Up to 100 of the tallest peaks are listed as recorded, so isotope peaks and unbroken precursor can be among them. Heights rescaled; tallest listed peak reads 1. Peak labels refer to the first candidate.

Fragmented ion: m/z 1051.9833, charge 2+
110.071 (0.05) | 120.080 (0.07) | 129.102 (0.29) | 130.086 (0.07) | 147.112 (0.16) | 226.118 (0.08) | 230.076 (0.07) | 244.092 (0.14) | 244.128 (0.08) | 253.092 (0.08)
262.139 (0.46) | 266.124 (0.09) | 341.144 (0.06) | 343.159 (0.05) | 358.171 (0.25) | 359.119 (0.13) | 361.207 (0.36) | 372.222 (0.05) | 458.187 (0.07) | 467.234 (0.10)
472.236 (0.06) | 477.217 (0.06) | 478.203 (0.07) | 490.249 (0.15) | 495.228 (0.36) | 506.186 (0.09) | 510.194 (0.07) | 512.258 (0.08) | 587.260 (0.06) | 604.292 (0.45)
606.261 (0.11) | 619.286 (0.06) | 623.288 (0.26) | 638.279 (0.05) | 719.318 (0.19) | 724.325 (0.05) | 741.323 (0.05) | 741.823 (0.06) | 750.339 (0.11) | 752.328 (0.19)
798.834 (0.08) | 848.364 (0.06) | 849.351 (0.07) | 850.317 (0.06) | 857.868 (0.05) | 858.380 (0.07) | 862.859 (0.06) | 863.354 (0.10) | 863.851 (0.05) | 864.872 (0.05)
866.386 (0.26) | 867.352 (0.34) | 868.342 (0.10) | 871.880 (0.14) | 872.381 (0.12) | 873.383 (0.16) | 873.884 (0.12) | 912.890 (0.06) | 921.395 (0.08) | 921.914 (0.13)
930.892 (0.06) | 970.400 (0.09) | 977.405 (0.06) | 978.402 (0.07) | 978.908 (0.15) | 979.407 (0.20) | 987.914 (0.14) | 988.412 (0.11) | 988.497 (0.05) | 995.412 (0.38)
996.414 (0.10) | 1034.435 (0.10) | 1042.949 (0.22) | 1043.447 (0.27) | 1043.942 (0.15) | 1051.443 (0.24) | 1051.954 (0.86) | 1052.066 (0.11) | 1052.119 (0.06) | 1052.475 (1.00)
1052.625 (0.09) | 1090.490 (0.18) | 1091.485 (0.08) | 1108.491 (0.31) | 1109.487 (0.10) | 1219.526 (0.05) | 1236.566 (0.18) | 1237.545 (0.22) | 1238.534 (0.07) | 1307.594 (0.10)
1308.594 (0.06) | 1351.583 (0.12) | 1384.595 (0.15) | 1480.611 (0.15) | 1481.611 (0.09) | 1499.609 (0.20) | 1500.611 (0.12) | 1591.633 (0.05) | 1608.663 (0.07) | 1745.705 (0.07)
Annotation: 147.112 (y1 +K); 262.139 (y2 +D); 361.207 (y3 +V); 490.249 (y4 +E); 604.292 (y5 +N); 719.318 (y6 +D); 866.386 (y7 +F); 244.128 (b2 +KN[Deamidated]); 358.171 (b3 +N); 495.228 (b4 +H); 623.288 (b5 +Q); 752.328 (b6 +E); 867.352 (b7 +D); 619.286 (b10(2+) +KIE); 750.339 (b12(2+) +FD); 871.880 (b14(2+) +NE); 129.102 (y1-H2O); 130.086 (y1-NH3); 472.236 (y4-H2O); 587.260 (y5-NH3); 978.402 (y8-NH3); 921.914 (y15-NH3(2+)); 226.118 (b2-H2O); 341.144 (b3-NH3); 477.217 (b4-H2O); 478.203 (b4-NH3); 606.261 (b5-NH3); 849.351 (b7-H2O); 741.823 (b12-NH3(2+)); 467.234 (a4); 230.076 (internal N[Deamidated]N); 244.092 (internal NE); 266.124 (internal HQ); 343.159 (internal NEV); 359.119 (internal DNE); 458.187 (internal DNEV); 506.186 (internal EFDN); 510.194 (internal HQED); 110.071 (imm H); 120.080 (imm F); 872.381 (b14(2+) isotope)
Plausible peptides: {"KN[Deamidated]NHQEDKIEFDNEVDK": "55%", "KNN[Deamidated]HQEDKIEFDNEVDK": "45%"}
The fragments leave the site open.
Source protein: Receptor-type tyrosine-protein phosphatase C (PTPRC, P08575); Location: 1238-1254; Protein's organism: Homo sapiens; Neutral mass: 2101.952 Da

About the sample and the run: Source species: Homo sapiens. Sample details: clinical group: histologically normal; time: adult; material: CD8+ T cells; extract: basic reversed-phase peptide fractionation; method: basic reversed-phase fractionation, LTQ Orbitrap Elite; fraction: 12. Proteins were subjected to digestion with trypsin. Fragmentation mode: HCD.